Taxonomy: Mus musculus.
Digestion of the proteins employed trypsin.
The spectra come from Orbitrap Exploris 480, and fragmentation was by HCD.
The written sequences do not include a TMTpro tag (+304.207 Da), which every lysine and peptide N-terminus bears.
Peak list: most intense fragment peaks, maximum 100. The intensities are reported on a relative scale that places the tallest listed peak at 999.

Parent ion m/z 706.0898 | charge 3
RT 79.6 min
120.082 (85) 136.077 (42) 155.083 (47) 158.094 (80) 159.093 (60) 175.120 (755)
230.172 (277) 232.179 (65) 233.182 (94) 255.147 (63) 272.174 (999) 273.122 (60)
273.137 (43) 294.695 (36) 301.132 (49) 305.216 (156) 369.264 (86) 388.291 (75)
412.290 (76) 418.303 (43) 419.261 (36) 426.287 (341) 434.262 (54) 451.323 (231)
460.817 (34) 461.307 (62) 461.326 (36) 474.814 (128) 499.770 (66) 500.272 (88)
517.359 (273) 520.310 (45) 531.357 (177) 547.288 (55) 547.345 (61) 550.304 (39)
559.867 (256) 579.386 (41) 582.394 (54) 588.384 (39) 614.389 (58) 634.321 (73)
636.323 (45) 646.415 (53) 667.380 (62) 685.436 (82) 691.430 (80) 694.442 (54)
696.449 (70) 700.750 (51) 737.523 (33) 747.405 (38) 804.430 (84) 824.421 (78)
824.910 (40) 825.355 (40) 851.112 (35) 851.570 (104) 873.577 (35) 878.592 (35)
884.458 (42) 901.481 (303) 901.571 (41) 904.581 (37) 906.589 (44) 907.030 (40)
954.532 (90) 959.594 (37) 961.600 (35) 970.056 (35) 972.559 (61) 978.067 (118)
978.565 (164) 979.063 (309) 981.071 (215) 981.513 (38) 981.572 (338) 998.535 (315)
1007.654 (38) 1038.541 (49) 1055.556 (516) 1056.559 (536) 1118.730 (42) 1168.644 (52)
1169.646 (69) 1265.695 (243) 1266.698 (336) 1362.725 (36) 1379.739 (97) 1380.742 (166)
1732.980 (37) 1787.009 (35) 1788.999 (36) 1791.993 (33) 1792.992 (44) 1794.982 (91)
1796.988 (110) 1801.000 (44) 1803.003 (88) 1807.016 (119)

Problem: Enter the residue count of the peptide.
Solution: 15 residues in total.

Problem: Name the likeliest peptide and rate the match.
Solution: KNPLGPPGLSGSLDR [99%]

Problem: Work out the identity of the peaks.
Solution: 175.120 y1, 547.288 y5, 634.321 y6, 747.405 y7, 804.430 y8, 901.481 y9, 998.535 y10, 499.770 y10²⁺, 1055.556 y11, 1168.644 y12, 1265.695 y13, 1379.739 y14, 737.523 b1, 369.264 b1²⁺, 851.570 b2, 426.287 b2²⁺, 474.814 b3²⁺, 531.357 b4²⁺, 1118.730 b5, 559.867 b5²⁺, 685.436 b8²⁺, 158.094 y1-NH3, 273.122 y2-NH3, 884.458 y9-NH3, 981.513 y10-NH3, 1362.725 y14-NH3, 305.216 cleaved tag, 1056.559 y11 M+1, 1169.646 y12 M+1, 1266.698 y13 M+1

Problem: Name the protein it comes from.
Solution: AP-4 complex accessory subunit RUSC2 (Rusc2, Q80U22), residues 897 to 911.

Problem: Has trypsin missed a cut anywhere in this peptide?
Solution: 1 missed: after K1.